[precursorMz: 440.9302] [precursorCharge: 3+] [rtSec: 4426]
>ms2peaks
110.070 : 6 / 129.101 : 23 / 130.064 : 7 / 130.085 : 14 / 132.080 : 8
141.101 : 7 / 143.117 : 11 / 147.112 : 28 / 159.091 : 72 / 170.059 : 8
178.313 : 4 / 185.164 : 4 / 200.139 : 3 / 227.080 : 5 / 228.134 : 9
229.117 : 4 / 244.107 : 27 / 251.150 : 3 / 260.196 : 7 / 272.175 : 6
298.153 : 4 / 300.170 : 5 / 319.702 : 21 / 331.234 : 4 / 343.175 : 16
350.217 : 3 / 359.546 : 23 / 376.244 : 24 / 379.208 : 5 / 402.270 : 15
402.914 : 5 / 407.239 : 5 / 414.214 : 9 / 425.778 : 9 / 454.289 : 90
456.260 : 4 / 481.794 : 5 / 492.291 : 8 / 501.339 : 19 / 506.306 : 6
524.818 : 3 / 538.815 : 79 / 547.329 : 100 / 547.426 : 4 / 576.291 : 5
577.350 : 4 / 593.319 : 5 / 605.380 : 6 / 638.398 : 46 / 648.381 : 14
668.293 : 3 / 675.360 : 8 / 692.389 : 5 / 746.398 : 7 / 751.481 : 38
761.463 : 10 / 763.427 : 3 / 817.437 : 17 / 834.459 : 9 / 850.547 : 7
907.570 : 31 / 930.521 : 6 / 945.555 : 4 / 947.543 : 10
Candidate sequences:
  GGIWGVIHVAALK [confident]
Chemical formula: C63H101N17O14
Monoisotopic mass: 1319.7714 Da
Mass error: -2.0 ppm
Matched intensity: 77%
Bond coverage: 11 of 12
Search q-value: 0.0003
Neutral mass: 1319.769 Da
Stretches of unproven order: none
Fragment annotation: H immonium = 110.070 | y(1)-H2O = 129.101 | y(1)-NH3 = 130.085 | y(1) = 147.112 | W immonium = 159.091 | a(3) = 200.139 | b(3) = 228.134 | int(WG) = 244.107 | int(IH) = 251.150 | y(2) = 260.196 | int(IW-CO) = 272.175 | int(IW) = 300.170 | y(6)²⁺ = 319.702 | y(3) = 331.234 | int(WGV) = 343.175 | int(VIH) = 350.217 | y(7)²⁺ = 376.244 | int(HVAA) = 379.208 | y(4) = 402.270 | y(11)³⁺ = 402.914 | int(GVIH) = 407.239 | b(4) = 414.214 | y(8)²⁺ = 425.778 | y(9)²⁺ = 454.289 | int(IWGV) = 456.260 | y(5) = 501.339 | y(10)-NH3²⁺ = 538.815 | y(10)²⁺ = 547.329 | y(6) = 638.398 | y(7) = 751.481 | y(8) = 850.547 | y(9) = 907.570

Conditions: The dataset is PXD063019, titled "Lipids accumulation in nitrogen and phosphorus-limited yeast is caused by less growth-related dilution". The study's record names Yarrowia lipolytica and Rhodotorula toruloides. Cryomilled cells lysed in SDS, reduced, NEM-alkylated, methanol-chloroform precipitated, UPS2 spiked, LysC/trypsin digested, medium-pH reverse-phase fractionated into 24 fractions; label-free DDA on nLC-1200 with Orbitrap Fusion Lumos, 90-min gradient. Enzyme: trypsin. Peptides were fragmented with HCD.